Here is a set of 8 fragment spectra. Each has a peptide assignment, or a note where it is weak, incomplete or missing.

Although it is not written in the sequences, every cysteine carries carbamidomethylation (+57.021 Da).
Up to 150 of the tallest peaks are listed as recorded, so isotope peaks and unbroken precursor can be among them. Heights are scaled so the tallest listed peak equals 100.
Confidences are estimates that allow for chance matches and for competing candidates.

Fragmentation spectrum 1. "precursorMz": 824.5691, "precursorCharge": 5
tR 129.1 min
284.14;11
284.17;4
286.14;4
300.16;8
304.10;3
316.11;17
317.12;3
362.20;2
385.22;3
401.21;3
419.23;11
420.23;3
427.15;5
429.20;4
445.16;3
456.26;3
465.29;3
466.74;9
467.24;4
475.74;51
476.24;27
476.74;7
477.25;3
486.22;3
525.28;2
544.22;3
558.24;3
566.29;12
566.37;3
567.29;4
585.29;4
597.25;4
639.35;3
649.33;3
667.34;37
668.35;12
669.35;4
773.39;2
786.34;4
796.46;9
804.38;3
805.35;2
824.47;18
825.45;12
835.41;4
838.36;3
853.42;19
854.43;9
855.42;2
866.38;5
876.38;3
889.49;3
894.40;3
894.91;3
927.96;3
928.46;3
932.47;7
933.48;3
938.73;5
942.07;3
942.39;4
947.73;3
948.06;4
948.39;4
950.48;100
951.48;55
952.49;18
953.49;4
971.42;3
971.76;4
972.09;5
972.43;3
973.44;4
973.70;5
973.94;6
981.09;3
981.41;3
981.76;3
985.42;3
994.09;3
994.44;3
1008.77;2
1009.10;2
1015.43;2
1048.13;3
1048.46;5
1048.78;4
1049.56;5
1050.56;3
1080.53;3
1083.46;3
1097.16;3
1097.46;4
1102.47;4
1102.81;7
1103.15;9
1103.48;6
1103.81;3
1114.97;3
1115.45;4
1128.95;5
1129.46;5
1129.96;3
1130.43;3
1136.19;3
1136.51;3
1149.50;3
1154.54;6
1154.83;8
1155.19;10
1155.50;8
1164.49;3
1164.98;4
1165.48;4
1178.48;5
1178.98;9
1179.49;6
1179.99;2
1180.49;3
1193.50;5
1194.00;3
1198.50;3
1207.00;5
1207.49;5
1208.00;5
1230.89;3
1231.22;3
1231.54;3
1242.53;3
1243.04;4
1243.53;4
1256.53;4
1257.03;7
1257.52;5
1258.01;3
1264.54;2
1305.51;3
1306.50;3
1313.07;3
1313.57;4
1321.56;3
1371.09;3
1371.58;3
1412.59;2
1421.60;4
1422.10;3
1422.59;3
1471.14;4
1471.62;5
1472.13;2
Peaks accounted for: y4 = 362.20 | y5 +G = 419.23 | y6 +F = 566.29 | y7 +T = 667.34 | y8 +W = 853.42 | y9 +P = 950.48 | y9(2+) = 475.74 | y7-18 = 649.33 | y8-18 = 835.41 | y9-18 = 932.47 | y9-18(2+) = 466.74 | PW internal = 284.14 | y5 isotope = 420.23 | y9-18(2+) isotope = 467.24 | y9(2+) isotope = 476.24 | y9(2+) 2nd isotope = 476.74 | y9(2+) 3rd isotope = 477.25 | y6 isotope = 567.29 | y7 isotope = 668.35 | y7 2nd isotope = 669.35 | y8 isotope = 854.43 | y9-18 isotope = 933.48 | y9 isotope = 951.48 | y9 2nd isotope = 952.49 | y9 3rd isotope = 953.49
Call: SGSDYSLTISSLESEDFVDYYCLQYASSPWTFGGGTK isolated at M+1, 0.60
Neutral mass: 4117.809 Da (M+1 peak)

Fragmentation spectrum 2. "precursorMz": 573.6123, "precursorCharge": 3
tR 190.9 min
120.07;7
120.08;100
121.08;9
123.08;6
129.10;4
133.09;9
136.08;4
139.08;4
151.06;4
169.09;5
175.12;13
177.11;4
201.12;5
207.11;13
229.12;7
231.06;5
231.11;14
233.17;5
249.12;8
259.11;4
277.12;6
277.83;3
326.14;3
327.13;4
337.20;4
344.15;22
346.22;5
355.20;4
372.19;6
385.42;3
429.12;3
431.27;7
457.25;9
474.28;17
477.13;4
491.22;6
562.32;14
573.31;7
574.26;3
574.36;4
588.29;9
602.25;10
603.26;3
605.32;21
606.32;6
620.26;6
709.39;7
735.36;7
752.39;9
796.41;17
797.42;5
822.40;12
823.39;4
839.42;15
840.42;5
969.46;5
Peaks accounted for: y1 +R = 175.12 | y2 +K[+43.0058] = 346.22 | y3 +Q = 474.28 | y4 +M = 605.32 | y5 +F = 752.39 | y6 +S = 839.42 | b2 +EF = 277.12 | b5 +LDD = 620.26 | y3-17 = 457.25 | y4-17 = 588.29 | y5-17 = 735.36 | y6-17 = 822.40 | y7-17 = 969.46 | b2-18 = 259.11 | b3-18 = 372.19 | b5-18 = 602.25 | a2 = 249.12 | LD-28 internal = 201.12 | LD internal = 229.12 | DD internal = 231.06 | LDD internal = 344.15 | FLDD internal = 491.22 | Imm-F = 120.08 | Imm-F isotope = 121.08 | b5-18 isotope = 603.26 | y4 isotope = 606.32 | y6 isotope = 840.42
Call: EFLDDLFSFMQK[+43.0058]R, 0.90
Formula: C78H115N19O23S
Theoretical neutral mass: 1717.8134 Da
Cleavages seen: 8 of 12
Neutral mass: 1717.815 Da

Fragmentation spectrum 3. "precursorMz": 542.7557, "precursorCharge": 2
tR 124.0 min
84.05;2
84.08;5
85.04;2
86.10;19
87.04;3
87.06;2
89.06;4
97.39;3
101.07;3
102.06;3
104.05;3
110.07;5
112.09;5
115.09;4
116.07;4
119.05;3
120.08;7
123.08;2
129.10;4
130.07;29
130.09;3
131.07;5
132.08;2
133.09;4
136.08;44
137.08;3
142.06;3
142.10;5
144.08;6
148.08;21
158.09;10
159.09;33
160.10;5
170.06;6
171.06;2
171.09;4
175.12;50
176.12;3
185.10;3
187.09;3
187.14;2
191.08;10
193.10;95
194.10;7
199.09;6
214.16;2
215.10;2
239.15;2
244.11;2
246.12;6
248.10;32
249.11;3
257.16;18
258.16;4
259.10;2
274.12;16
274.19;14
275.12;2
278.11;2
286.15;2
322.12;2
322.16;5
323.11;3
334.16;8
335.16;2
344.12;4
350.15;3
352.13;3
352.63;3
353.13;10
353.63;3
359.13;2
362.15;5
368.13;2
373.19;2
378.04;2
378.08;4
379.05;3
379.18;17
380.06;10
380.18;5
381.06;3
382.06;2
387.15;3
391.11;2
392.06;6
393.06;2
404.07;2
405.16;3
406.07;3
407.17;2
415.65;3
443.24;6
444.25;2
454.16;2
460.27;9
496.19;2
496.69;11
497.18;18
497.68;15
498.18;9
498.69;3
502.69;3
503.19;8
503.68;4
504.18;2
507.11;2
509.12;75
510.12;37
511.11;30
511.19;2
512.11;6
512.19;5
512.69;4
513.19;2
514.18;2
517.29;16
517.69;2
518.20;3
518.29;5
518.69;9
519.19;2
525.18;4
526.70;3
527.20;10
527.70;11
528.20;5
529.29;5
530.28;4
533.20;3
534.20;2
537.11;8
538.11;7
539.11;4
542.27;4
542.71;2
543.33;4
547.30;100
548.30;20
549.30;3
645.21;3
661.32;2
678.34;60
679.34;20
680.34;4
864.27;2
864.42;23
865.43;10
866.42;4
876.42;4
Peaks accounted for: y1 +R = 175.12 | y2 +V = 274.19 | y3 +W = 460.27 | y4 +S = 547.30 | y5 +M = 678.34 | y6 +W = 864.42 | b3 +GYW = 407.17 | y1-17 = 158.09 | y2-17 = 257.16 | y3-17 = 443.24 | y4-18 = 529.29 | y4-17 = 530.28 | a2 = 193.10 | a3 = 379.18 | SW-28 internal = 246.12 | WV-28 internal = 258.16 | SW internal = 274.12 | WV internal = 286.15 | YW-28 internal = 322.16 | YW internal = 350.15 | SWV internal = 373.19 | WMS-18 internal = 387.15 | WMS internal = 405.16 | Imm-M = 104.05 | Imm-R-17 = 112.09 | Imm-Y = 136.08 | Imm-W = 159.09 | Imm-Y isotope = 137.08 | Imm-W isotope = 160.10 | y1 isotope = 176.12 | a2 isotope = 194.10 | SW internal isotope = 275.12 | a3 isotope = 380.18 | y3-17 isotope = 444.25 | y4 isotope = 548.30 | y4 2nd isotope = 549.30 | y5 isotope = 679.34 | y5 2nd isotope = 680.34 | y6 isotope = 865.43
Call: GYWMSWVR, 0.99
Formula: C52H69N13O11S
Theoretical neutral mass: 1083.4960 Da
Cleavages seen: 6 of 7
Neutral mass: 1083.497 Da

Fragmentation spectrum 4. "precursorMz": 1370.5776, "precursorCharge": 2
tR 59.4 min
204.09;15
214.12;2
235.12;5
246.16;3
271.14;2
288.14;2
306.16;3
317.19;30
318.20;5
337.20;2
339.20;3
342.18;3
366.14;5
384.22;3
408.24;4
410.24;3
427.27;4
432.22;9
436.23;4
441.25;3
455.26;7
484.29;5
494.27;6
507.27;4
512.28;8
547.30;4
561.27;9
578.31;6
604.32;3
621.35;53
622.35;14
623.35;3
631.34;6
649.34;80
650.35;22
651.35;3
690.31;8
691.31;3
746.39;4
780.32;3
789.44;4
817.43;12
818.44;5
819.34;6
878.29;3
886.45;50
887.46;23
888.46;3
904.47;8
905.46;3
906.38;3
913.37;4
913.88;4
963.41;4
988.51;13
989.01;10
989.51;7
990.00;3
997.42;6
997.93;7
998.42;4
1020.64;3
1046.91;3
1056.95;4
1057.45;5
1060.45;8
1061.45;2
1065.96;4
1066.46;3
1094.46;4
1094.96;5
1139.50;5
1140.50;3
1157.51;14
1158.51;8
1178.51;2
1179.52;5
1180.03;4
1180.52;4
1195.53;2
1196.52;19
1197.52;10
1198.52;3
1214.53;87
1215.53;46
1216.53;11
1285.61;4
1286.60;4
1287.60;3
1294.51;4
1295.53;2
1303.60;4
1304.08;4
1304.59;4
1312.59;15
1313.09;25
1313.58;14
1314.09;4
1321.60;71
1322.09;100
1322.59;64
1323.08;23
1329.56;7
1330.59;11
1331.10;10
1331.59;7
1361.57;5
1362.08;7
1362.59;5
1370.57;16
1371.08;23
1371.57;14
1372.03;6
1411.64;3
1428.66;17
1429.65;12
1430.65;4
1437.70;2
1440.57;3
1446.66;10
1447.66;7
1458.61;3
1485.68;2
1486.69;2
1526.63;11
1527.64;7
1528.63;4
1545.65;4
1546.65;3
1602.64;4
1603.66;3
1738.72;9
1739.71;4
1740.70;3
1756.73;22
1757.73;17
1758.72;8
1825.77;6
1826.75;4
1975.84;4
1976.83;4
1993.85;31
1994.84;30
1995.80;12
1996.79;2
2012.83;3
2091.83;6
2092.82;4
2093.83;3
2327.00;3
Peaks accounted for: y2 +AR = 246.16 | y3 +A = 317.19 | y4 +D = 432.22 | y5 +E = 561.27 | y6 +E = 690.31 | y7 +E = 819.34 | y8 +S = 906.38 | y9 +G = 963.41 | y10 +P = 1060.45 | y11 +P = 1157.51 | y12 +G = 1214.53 | y13 +D = 1329.56 | y14 +E = 1458.61 | y15 +S = 1545.65 | y16 +G = 1602.64 | y18 +PG = 1756.73 | y21 +PAS[+79.9663] = 2091.83 | b3 +AAA = 214.12 | b5 +AG = 342.18 | b6 +L = 455.26 | b7 +G = 512.28 | b8 +H = 649.34 | b9 +P = 746.39 | b10 +A = 817.43 | b14 = 1195.53 | b17 +SED = 1526.63 | y11-18 = 1139.50 | y12-18 = 1196.52 | y14-18 = 1440.57 | y18-18 = 1738.72 | y19-98 = 1825.77 | y19-98(2+) = 913.37 | y21-98 = 1993.85 | y21-98(2+) = 997.42 | y22-98(2+) = 1065.96 | y23-98(2+) = 1094.46 | y25-98(2+) = 1179.52 | b7-18 = 494.27 | b8-18 = 631.34 | b11-98 = 886.45 | b17-98 = 1428.66 | b18-98 = 1485.68 | a6 = 427.27 | a7 = 484.29 | a8 = 621.35 | a10 = 789.44 | prec-98(2+) = 1321.60 | prec-18(2+) = 1361.57 | prec(2+) = 1370.57 | HP internal = 235.12 | AAAG internal = 271.14 | HPA internal = 306.16 | y3 isotope = 318.20 | a8 isotope = 622.35 | a8 2nd isotope = 623.35 | b8 isotope = 650.35 | b8 2nd isotope = 651.35 | y6 isotope = 691.31 | b10 isotope = 818.44 | b11-98 isotope = 887.46 | b11-98 2nd isotope = 888.46 | y19-98(2+) isotope = 913.88 | y10 isotope = 1061.45 | y22-98(2+) isotope = 1066.46 | y23-98(2+) isotope = 1094.96 | y11-18 isotope = 1140.50 | y11 isotope = 1158.51 | y25-98(2+) isotope = 1180.03 | y25-98(2+) 2nd isotope = 1180.52 | y12-18 isotope = 1197.52 | y12-18 2nd isotope = 1198.52 | y12 isotope = 1215.53 | y12 2nd isotope = 1216.53 | prec-98(2+) isotope = 1322.09 | prec-98(2+) 2nd isotope = 1322.59 | prec-98(2+) 3rd isotope = 1323.08 | prec-18(2+) isotope = 1362.08 | prec-18(2+) 2nd isotope = 1362.59 | prec(2+) isotope = 1371.08 | b17-98 isotope = 1429.65 | b17-98 2nd isotope = 1430.65 | b18-98 isotope = 1486.69 | b17 isotope = 1527.64 | y15 isotope = 1546.65 | y16 isotope = 1603.66 | y18-18 isotope = 1739.71 | y18-18 2nd isotope = 1740.70 | y18 isotope = 1757.73 | y18 2nd isotope = 1758.72 | y21 isotope = 2092.82 | y21 2nd isotope = 2093.83
Call: AAAAGLGHPAS[+79.9663]PGGSEDGPPGSEEEDAAR, 0.99
Formula: C108H167N34O48P
Theoretical neutral mass: 2739.1410 Da
Cleavages seen: 23 of 28
Source protein: AT-rich interactive domain-containing protein 3A (ARID3A, Q99856)
Neutral mass: 2739.141 Da

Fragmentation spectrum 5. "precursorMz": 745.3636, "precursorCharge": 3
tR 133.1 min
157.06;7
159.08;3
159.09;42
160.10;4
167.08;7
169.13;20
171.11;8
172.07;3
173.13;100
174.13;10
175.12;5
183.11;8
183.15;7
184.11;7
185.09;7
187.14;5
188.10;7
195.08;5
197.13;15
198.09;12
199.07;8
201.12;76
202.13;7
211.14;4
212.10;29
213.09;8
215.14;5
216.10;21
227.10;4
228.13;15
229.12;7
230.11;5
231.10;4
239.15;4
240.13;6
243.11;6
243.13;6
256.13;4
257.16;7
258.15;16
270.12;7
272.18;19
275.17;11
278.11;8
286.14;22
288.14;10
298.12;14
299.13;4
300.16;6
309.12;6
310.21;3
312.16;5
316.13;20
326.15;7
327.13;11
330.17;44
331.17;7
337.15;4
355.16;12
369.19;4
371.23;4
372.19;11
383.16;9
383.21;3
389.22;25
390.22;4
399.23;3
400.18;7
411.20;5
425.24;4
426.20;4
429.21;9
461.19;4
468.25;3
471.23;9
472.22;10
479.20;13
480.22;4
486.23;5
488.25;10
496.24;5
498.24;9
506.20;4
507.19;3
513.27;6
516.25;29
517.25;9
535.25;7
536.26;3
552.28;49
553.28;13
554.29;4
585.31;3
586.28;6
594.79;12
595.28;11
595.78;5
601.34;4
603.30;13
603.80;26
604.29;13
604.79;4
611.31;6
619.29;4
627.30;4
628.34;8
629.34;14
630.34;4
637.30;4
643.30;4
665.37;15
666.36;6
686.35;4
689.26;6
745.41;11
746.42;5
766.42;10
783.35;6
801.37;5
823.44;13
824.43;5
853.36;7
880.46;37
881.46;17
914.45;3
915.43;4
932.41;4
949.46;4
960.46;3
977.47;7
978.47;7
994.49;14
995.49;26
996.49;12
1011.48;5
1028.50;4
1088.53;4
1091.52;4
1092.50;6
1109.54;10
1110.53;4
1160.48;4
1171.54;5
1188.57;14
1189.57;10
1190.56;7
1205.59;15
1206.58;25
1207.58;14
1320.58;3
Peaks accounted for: y2 +QK = 275.17 | y3 +N = 389.22 | y4 +Y = 552.28 | y5 +I = 665.37 | y6 +T = 766.42 | y7 +G = 823.44 | y8 +G = 880.46 | y9 +N = 994.49 | y10 +N[+0.9840] = 1109.54 | y11 +P = 1206.58 | y11(2+) = 603.80 | b2 +SL = 201.12 | b3 +E = 330.17 | b4 +W = 516.25 | b5 +I = 629.34 | b6 +G = 686.35 | b7 +D = 801.37 | b9 +IN = 1028.50 | y2-18 = 257.16 | y2-17 = 258.15 | y3-17 = 372.19 | y4-17 = 535.25 | y9-17 = 977.47 | y10-18 = 1091.52 | y10-17 = 1092.50 | y11-18 = 1188.57 | y11-18(2+) = 594.79 | b2-18 = 183.11 | b3-18 = 312.16 | b4-18 = 498.24 | b9-17 = 1011.48 | a2 = 173.13 | a4 = 488.25 | a5 = 601.34 | GT internal = 159.08 | IG internal = 171.11 | NG internal = 172.07 | NP-28 internal = 184.11 | PN[+0.9840]-28 internal = 185.09 | TI-28 internal = 187.14 | TI-18 internal = 197.13 | GGT-18 internal = 198.09 | NP internal = 212.10 | PN[+0.9840] internal = 213.09 | TI internal = 215.14 | GGT internal = 216.10 | IN internal = 228.13 | DI internal = 229.12 | NQ internal = 243.11 | LE internal = 243.13 | YN internal = 278.11 | IGD internal = 286.14 | EW-28 internal = 288.14 | EW-18 internal = 298.12 | EW internal = 316.13 | NPN[+0.9840] internal = 327.13 | IGDI internal = 399.23 | GDIN internal = 400.18 | LEW-18 internal = 411.20 | LEW internal = 429.21 | WIGD internal = 472.22 | EWIG internal = 486.23 | Imm-W = 159.09 | Imm-W isotope = 160.10 | a2 isotope = 174.13 | b2 isotope = 202.13 | b3 isotope = 331.17 | y3 isotope = 390.22 | b4 isotope = 517.25 | y4-17 isotope = 536.26 | y4 isotope = 553.28 | y4 2nd isotope = 554.29 | y11-18(2+) isotope = 595.28 | y11-18(2+) 2nd isotope = 595.78 | y11(2+) isotope = 604.29 | y11(2+) 2nd isotope = 604.79 | b5 isotope = 630.34 | y8 isotope = 881.46 | y9-17 isotope = 978.47 | y10 isotope = 1110.53 | y11-18 isotope = 1189.57 | y11 isotope = 1207.58
Call: SLEWIGDINPN[+0.9840]NGGTIYNQK, 0.60; or SLEWIGDINPNN[+0.9840]GGTIYNQK, 0.25; or SLEWIGDIN[+0.9840]PNNGGTIYNQK, 0.10
Too few site-determining ions to place the modification firmly.
Neutral mass: 2233.069 Da

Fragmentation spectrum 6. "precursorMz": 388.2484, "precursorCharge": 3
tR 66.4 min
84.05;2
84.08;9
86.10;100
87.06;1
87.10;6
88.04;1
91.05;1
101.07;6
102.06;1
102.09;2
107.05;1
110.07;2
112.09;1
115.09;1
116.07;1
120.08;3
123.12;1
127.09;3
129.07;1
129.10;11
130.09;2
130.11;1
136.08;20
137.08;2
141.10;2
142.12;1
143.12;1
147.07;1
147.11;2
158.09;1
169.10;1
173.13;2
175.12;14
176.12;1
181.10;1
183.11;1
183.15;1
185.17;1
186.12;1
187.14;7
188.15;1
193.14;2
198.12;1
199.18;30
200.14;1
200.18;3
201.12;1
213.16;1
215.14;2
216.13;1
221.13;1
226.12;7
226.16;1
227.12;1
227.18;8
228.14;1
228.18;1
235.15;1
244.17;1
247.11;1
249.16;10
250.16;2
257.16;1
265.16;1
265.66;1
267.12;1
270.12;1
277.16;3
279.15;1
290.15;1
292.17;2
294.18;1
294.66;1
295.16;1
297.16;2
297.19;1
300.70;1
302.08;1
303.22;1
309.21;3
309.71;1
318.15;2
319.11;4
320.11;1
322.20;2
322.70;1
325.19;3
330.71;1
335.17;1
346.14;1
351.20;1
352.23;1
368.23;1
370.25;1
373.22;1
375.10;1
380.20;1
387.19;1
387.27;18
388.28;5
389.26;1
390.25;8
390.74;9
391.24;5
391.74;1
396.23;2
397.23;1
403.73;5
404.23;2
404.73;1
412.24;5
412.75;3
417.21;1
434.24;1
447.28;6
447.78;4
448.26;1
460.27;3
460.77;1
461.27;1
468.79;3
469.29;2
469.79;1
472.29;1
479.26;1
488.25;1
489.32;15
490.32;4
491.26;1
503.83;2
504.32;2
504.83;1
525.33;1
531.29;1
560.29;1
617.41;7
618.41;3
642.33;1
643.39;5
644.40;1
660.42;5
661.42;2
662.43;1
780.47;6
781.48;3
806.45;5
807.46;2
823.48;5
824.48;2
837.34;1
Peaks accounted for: y1 +R = 175.12 | y2 +K = 303.22 | y3 +S = 390.25 | y4 +V = 489.32 | y5 +K[+43.0058] = 660.42 | y5(2+) = 330.71 | y6 +Y = 823.48 | y6(2+) = 412.24 | y7(2+) +I = 468.79 | y8(2+) +L = 525.33 | b2 +LL = 227.18 | y1-17 = 158.09 | y3-17 = 373.22 | y4-17 = 472.29 | y5-17 = 643.39 | y5-17(2+) = 322.20 | y6-17 = 806.45 | y6-17(2+) = 403.73 | y7-17(2+) = 460.27 | a2 = 199.18 | SK-18 internal = 198.12 | SK internal = 216.13 | IY-28 internal = 249.16 | IY internal = 277.16 | YK[+43.0058] internal = 335.17 | YK[+43.0058]V internal = 434.24 | IYK[+43.0058] internal = 448.26 | Imm-K-17 = 84.08 | Imm-L/I = 86.10 | Imm-R-17 = 112.09 | Imm-Y = 136.08 | Imm-L/I isotope = 87.10 | Imm-Y isotope = 137.08 | y1 isotope = 176.12 | a2 isotope = 200.18 | b2 isotope = 228.18 | IY-28 internal isotope = 250.16 | y5-17(2+) isotope = 322.70 | y6-17(2+) isotope = 404.23 | y6-17(2+) 2nd isotope = 404.73 | y6(2+) isotope = 412.75 | y7-17(2+) isotope = 460.77 | y7-17(2+) 2nd isotope = 461.27 | y7(2+) isotope = 469.29 | y7(2+) 2nd isotope = 469.79 | y4 isotope = 490.32 | y5-17 isotope = 644.40 | y5 isotope = 661.42 | y5 2nd isotope = 662.43 | y6-17 isotope = 807.46 | y6 isotope = 824.48
Call: LLIYK[+43.0058]VSKR, 0.85
Formula: C54H95N15O13
Theoretical neutral mass: 1161.7234 Da
Cleavages seen: 8 of 8
Neutral mass: 1161.723 Da

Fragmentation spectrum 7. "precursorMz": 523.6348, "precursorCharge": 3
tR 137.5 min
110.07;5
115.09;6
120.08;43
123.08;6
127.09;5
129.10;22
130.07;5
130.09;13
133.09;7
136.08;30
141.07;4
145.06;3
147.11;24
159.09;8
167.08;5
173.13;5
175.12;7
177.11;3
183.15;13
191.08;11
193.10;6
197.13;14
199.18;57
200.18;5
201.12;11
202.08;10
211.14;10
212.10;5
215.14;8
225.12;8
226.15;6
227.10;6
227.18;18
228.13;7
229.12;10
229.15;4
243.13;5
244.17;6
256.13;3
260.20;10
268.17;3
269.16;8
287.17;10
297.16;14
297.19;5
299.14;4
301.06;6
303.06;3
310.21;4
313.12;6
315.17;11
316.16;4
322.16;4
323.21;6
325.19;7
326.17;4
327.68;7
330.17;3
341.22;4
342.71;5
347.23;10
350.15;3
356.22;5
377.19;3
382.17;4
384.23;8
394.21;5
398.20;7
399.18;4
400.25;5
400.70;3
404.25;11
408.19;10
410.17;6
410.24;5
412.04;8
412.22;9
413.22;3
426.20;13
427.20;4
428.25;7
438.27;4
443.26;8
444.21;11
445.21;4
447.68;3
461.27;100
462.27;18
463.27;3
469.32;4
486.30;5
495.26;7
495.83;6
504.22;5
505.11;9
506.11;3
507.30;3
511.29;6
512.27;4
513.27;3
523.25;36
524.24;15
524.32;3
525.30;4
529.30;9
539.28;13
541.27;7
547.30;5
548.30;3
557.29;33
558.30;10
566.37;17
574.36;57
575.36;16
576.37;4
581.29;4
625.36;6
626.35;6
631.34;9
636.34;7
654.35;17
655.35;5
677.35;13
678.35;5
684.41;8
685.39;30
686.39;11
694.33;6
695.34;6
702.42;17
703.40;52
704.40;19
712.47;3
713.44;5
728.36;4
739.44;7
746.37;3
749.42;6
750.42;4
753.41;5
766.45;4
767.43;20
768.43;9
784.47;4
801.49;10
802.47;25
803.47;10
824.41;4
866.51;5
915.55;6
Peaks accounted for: y1 +K = 147.11 | y2 +L = 260.20 | y3 +S = 347.23 | y4 +G = 404.25 | y5 +G = 461.27 | y6 +L = 574.36 | y7 +Q[+0.9840] = 703.40 | y8 +V = 802.47 | y9 +L = 915.55 | b2 +LL = 227.18 | b3 +E = 356.22 | b6 +SGG = 557.29 | b7 +P = 654.35 | b8 +L = 767.43 | b9 +V = 866.51 | y1-18 = 129.10 | y1-17 = 130.09 | y5-18 = 443.26 | y7-18 = 685.39 | b6-18 = 539.28 | b7-18 = 636.34 | b8-18 = 749.42 | a2 = 199.18 | a6 = 529.30 | a7 = 626.35 | a8 = 739.44 | SG internal = 145.06 | SL-28 internal = 173.13 | PL-28 internal = 183.15 | SL internal = 201.12 | SGG internal = 202.08 | PL internal = 211.14 | GGP internal = 212.10 | LE-28 internal = 215.14 | LE-18 internal = 225.12 | LGG internal = 228.13 | VQ[+0.9840] internal = 229.12 | LE internal = 243.13 | GPL internal = 268.17 | SGGP internal = 299.14 | PLV internal = 310.21 | LGGS internal = 315.17 | GGPL internal = 325.19 | LES internal = 330.17 | a2 isotope = 200.18 | y5 isotope = 462.27 | y5 2nd isotope = 463.27 | b6 isotope = 558.30 | y6 isotope = 575.36 | y6 2nd isotope = 576.37 | b7 isotope = 655.35 | y7-18 isotope = 686.39 | y7 isotope = 704.40 | b8-18 isotope = 750.42 | b8 isotope = 768.43 | y8 isotope = 803.47
Call: LLESGGPLVQ[+0.9840]LGGSLK, 0.90
Formula: C70H121N17O23
Theoretical neutral mass: 1567.8821 Da
Cleavages seen: 12 of 15
Neutral mass: 1567.883 Da

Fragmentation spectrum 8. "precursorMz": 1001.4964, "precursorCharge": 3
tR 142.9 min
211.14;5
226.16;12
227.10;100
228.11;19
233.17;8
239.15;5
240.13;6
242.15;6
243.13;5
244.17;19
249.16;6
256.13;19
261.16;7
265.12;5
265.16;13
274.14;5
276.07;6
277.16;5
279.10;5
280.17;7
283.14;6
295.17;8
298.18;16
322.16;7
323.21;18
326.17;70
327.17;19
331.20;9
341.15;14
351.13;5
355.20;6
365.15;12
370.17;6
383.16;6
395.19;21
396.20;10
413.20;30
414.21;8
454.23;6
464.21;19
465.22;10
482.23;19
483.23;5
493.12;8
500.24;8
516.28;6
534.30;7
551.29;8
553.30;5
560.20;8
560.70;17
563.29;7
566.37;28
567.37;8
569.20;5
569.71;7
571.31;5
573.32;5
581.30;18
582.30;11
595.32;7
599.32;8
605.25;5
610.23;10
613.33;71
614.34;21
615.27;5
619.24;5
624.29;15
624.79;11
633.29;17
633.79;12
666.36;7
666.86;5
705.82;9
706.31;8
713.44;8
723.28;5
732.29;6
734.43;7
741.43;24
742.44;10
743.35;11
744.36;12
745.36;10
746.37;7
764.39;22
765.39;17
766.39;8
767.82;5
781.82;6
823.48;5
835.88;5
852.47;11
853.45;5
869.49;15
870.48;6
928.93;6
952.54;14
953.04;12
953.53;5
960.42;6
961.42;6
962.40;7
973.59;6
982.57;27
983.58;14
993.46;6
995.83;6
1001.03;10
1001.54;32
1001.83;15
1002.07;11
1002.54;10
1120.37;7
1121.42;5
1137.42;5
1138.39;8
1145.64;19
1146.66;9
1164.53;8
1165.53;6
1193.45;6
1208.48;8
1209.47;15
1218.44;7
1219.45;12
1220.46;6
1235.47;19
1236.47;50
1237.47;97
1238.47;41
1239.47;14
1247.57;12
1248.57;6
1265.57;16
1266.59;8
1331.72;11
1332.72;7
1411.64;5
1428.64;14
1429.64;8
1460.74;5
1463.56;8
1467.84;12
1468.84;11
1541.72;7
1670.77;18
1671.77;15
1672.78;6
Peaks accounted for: y2 +PK = 244.17 | y3 +S = 331.20 | y5 +GQ = 516.28 | y6 +P = 613.33 | y7 +K = 741.43 | y8 +Q = 869.49 | y9 +L = 982.57 | y10 +Y = 1145.64 | y10(2+) = 573.32 | y11 +W = 1331.72 | y11(2+) = 666.36 | y2-18 = 226.16 | y6-18 = 595.32 | y8-17 = 852.47 | b13-18 = 1411.64 | prec-17(3+) = 995.83 | y6 isotope = 614.34 | y11(2+) isotope = 666.86 | y7 isotope = 742.44 | y8 isotope = 870.48 | y9 isotope = 983.58 | y11 isotope = 1332.72
Call: SSQSIVYIN[+0.9840]GN[+0.9840]TYLEWYLQKPGQSPK, 0.40; or SSQ[+0.9840]SIVYIN[+0.9840]GNTYLEWYLQKPGQSPK, 0.30; or SSQ[+0.9840]SIVYINGN[+0.9840]TYLEWYLQKPGQSPK, 0.05
Too few site-determining ions to place the modification firmly.
Neutral mass: 3001.467 Da

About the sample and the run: For digestion, trypsin was used. Acquisition details: instrument Q Exactive HF, fragmentation HCD.